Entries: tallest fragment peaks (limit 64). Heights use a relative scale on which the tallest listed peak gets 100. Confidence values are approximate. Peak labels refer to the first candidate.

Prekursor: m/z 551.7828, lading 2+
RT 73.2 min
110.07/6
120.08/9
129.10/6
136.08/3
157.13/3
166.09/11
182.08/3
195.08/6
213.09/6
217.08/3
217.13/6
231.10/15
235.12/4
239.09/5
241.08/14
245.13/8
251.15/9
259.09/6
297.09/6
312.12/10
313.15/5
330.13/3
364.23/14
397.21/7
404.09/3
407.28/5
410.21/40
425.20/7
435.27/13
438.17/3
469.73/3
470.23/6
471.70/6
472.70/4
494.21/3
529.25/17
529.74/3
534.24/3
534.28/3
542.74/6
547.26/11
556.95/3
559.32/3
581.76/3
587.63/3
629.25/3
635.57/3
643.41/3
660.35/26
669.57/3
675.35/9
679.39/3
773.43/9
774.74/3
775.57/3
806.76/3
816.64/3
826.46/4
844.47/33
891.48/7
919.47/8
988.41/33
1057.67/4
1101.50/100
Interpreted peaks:
ion	m/z
H immonium	110.07
F immonium	120.08
y1	166.09
a2	231.10
b2-H2O	241.08
b2	259.09
b3-H2O	312.12
y2	313.15
b3	330.13
int(LLH)	364.23
y3	410.21
b4-H2O	425.20
int(ALLH)	435.27
y4-H2O	529.25
y4	547.26
y5	660.35
b6-H2O	675.35
y6	773.43
y7	844.47
b8-H2O	919.47
Best candidate: EEALLHPFF (high)
Elemental formula: C54H75N11O14 | Calculated monoisotopic mass: 1101.5495 Da | Precursor error: +1.4 ppm | Intensity explained: 46% | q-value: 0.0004 | From protein: Cell division cycle 7-related protein kinase (CDC7, O00311) | Position in protein: 561-569 | Precursor neutral mass: 1101.551 Da | Order taken from the database: none

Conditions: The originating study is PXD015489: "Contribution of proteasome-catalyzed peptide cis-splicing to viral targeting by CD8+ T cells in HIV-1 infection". Organism of origin: Homo sapiens. Conditions of this sample: strain: C8166; material: T cell line cells; treatment: HIV-1 IIIB infection; extract: HLA class I-bound peptides (W6/32 immunoprecipitation). These peptides were analyzed without prior protease digestion. MS/MS acquired on Orbitrap Fusion Lumos.